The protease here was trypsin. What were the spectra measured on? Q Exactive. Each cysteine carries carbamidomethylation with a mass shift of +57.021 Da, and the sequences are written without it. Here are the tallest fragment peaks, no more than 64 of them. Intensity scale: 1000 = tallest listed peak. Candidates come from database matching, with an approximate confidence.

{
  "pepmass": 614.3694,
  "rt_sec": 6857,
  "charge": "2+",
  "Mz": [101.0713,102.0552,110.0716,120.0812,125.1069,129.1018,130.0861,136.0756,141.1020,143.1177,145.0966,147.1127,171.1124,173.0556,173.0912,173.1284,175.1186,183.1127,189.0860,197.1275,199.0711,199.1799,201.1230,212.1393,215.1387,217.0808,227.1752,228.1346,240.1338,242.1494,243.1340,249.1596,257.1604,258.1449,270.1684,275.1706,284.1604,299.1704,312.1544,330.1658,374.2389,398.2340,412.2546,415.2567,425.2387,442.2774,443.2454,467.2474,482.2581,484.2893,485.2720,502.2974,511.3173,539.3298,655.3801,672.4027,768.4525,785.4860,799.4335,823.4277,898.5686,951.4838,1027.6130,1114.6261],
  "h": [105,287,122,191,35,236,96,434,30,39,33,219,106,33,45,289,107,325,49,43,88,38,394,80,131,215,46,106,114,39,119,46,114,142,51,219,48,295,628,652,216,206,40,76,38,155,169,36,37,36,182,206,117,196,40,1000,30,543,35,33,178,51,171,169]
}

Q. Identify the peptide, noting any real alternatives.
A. LSELLGIQVQK, 0.99

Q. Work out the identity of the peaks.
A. imm(Q) at 101.07; imm(E) at 102.06; y1-H2O at 129.10; y1-NH3 at 130.09; internal LG-CO at 143.12; y1 at 147.11; internal LG at 171.11; a2 at 173.13; b2-H2O at 183.11; internal SE-CO at 189.09; internal SE-H2O at 199.07; internal LL-CO at 199.18; b2 at 201.12; internal EL-CO at 215.14; internal SE at 217.08; internal LL at 227.18; internal QV at 228.13; internal IQ at 242.15; internal EL at 243.13; y2-H2O at 257.16; y2-NH3 at 258.14; y2 at 275.17; internal GIQ at 299.17; b3-H2O at 312.15; b3 at 330.17; y3 at 374.24; internal LGIQ at 412.25; a4 at 415.26; b4-H2O at 425.24; b4 at 443.25; y4-H2O at 484.29; y4-NH3 at 485.27; y4 at 502.30; y6-NH3 at 655.38; y6 at 672.40; y7-NH3 at 768.45; y7 at 785.49; y8 at 898.57; y9 at 1027.61

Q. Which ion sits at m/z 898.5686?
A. m/z 898.5686: y8, the last 8 residues (LLGIQVQK), charge 1+.

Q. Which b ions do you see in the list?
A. b2, b3 and b4.